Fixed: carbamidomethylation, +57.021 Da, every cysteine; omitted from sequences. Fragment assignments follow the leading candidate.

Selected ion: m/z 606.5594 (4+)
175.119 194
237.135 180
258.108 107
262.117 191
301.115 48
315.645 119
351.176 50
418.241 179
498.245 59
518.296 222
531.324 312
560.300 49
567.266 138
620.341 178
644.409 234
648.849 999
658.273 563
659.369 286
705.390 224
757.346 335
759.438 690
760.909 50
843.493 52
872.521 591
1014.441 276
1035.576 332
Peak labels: 175.119: y1 +R, 418.241: y3 +KD, 531.324: y4 +I, 644.409: y5 +I, 759.438: y6 +D, 872.521: y7 +L, 1035.576: y8 +Y, 518.296: y8²⁺, 620.341: y10²⁺ +GF, 648.849: y11²⁺ +G, 705.390: y12²⁺ +L, 237.135: b2 +VH, 351.176: b3 +N, 498.245: b4 +F, 658.273: b5 +C, 757.346: b6 +V, 1014.441: b8 +QE, 760.909: y13-H2O²⁺, 258.108: int(QE), 262.117: int(NF)
Peptide: VHNFCVQELGGFYLDIIKDR
Confidence: 99%
Error: -0.8 ppm
Backbone bonds with an ion: 15 of 19
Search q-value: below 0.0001
Protein: Isoleucine--tRNA ligase (ileS, Q88Q92)
Position in protein: 721-740
Species: Pseudomonas putida
Stretches of unproven order: V1-H2, Q7-E8, G11-F12, K18-D19

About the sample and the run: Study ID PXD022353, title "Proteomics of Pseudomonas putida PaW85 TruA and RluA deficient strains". Origin (species): Pseudomonas putida KT2440. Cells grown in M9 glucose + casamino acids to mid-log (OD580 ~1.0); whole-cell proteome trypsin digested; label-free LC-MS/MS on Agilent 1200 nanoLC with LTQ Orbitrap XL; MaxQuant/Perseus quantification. Experimental condition: strain: PaW85 (KT2440 isogenic); material: whole cells; genotype: wild type; medium: M9 glucose + casamino acids; time: mid-log phase. The digest was prepared with trypsin. Instrument for these spectra: LTQ Orbitrap XL.